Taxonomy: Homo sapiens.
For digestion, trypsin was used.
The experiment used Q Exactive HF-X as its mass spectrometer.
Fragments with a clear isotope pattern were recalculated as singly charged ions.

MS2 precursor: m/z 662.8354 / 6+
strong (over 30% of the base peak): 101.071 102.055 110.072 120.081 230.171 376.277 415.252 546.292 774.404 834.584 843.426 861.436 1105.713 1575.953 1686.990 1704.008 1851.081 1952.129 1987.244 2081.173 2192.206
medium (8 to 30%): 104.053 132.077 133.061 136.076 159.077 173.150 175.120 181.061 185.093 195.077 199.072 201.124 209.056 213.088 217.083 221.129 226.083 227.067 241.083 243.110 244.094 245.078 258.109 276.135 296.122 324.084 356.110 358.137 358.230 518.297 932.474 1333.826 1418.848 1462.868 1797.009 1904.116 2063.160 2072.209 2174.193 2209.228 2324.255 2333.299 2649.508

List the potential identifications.
[TMT6plex]-QGMDLSANQDEETDQETFQLEIDRDTK[TMT6plex]K[TMT6plex]
Conf.: 0.99
Runners-up: none found

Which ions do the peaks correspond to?
1952.129  y12
230.171  tag ion
1704.008  y10
1851.081  y11
1575.953  y9
1105.713  y5
120.081  F immonium
2081.173  y13
415.252  b2
2192.206  y14-NH3
834.584  y3
774.404  b5
843.426  b6-H2O
1686.990  y10-NH3
861.436  b6
102.055  E immonium
546.292  b3
376.277  y1
101.071  Q immonium
1462.868  y8
217.083  int(TD)
358.230  b1
244.094  int(QD)
1333.826  y7
2063.160  y13-H2O
2209.228  y14
245.078  int(DE)
243.110  int(NQ)
227.067  int(DE-H2O)
932.474  b7
201.124  int(LS)
104.053  M immonium
276.135  int(FQ)
258.109  int(QE)
159.077  int(SA)
199.072  int(TD-H2O)
518.297  a3
2324.255  y15
358.137  int(NQD)